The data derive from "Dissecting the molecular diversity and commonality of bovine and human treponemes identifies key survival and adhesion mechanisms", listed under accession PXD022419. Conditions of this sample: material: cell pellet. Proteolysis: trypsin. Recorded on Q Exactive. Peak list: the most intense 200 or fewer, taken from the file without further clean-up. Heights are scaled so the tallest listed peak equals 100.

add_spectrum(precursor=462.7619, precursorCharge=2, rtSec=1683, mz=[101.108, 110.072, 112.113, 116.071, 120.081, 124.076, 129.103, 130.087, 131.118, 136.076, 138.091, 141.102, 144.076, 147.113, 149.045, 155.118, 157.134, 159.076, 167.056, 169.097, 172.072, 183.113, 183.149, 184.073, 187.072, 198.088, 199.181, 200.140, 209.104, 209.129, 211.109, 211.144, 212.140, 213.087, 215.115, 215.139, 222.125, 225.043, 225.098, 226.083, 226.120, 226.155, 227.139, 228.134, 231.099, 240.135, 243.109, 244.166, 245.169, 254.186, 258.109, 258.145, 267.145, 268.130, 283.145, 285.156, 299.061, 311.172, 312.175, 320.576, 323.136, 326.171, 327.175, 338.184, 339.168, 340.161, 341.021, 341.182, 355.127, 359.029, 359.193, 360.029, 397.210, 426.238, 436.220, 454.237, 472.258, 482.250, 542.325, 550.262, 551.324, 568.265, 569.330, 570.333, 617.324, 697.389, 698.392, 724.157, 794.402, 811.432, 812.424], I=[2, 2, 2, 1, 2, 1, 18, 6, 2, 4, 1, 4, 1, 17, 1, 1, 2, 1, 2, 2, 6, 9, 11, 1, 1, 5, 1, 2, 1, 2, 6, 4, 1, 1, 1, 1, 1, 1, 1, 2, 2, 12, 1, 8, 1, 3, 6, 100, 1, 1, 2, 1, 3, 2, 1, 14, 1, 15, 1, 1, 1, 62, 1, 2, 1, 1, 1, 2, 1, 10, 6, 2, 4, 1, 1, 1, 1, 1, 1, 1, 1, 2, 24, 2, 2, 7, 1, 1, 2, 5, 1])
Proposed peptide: INGAPIDPK (0.99)
Elemental formula: C41H69N11O13 | Calculated monoisotopic mass: 923.5076 Da | Precursor mass error: +1.7 ppm | Matched intensity: 79% | Protein: 5'-nucleotidase, C-terminal domain protein (Modular protein) (FUT82_02800, A0A0B7GW18) | Position in protein: 513-521
Fragment annotation: immonium K at 101.108, y1-H2O at 129.103, y1-NH3 at 130.087, internal-AP-CO at 141.102, internal-NG-CO at 144.076, y1 at 147.113, internal-AP at 169.097, internal-NG at 172.072, internal-PI-CO at 183.149, a2 at 200.140, b2-NH3 at 211.109, internal-PI at 211.144, internal-DP at 213.087, internal-GAP at 226.120, y2-H2O at 226.155, y2-NH3 at 227.139, b2 at 228.134, internal-NGA at 243.109, y2 at 244.166, y2 isotope at 245.169, b3-H2O at 267.145, b3-NH3 at 268.130, b3 at 285.156, internal-PID at 326.171, internal-PID isotope at 327.175, b4-H2O at 338.184, b4-NH3 at 339.168, internal-NGAP at 340.161, y3-H2O at 341.182, y3 at 359.193, y8-H2O++ at 397.210, b5-NH3 at 436.220, y5-H2O at 551.324, y5 at 569.330, y5 isotope at 570.333, y7 at 697.389, y7 isotope at 698.392, y8-NH3 at 794.402, y8 at 811.432